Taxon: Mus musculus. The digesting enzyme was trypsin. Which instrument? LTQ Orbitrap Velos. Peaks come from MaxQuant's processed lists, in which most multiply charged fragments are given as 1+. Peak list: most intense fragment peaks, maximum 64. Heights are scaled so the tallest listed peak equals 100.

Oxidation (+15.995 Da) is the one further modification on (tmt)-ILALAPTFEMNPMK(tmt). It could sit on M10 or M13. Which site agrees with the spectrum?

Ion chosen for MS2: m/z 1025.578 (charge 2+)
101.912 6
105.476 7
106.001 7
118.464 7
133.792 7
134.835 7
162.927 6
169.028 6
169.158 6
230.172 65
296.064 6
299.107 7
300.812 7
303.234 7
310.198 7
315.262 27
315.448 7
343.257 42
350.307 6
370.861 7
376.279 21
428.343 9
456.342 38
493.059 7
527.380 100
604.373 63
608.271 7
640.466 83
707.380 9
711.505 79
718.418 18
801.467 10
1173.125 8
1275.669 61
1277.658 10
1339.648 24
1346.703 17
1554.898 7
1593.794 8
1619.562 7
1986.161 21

Putting the modification on M10 matches y3 at 604.373 and y4 at 718.418; putting it on M13 does not. Modified at M10: (tmt)-ILALAPTFEM(ox)NPMK(tmt).

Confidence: 99%
Ions assigned: {"230.172": "whole tag", "315.262": "a1", "343.257": "b1", "376.279": "y1", "428.343": "a2", "456.342": "b2", "527.380": "b3", "604.373": "y3", "640.466": "b4", "711.505": "b5", "718.418": "y4", "1275.669": "y9-CH4SO", "1346.703": "y10-CH4SO"}